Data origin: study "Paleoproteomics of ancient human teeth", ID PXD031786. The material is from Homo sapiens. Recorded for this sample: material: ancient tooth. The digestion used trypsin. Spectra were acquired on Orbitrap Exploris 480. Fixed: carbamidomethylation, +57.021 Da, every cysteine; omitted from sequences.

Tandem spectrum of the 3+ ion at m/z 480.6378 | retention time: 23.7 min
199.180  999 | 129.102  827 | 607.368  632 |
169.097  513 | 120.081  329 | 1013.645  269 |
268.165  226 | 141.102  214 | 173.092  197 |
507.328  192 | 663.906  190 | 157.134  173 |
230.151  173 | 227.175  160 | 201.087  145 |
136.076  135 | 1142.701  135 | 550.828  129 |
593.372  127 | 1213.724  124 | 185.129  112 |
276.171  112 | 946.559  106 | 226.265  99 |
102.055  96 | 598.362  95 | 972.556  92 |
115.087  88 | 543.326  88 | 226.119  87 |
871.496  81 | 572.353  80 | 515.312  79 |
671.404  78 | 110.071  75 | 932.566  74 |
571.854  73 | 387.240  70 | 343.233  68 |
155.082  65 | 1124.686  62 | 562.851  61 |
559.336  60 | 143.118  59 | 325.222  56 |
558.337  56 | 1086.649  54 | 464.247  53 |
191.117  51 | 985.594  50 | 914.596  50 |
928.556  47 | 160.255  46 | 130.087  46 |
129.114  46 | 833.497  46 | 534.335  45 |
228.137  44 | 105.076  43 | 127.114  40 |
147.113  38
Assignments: nothing assigned
Likeliest peptide: none found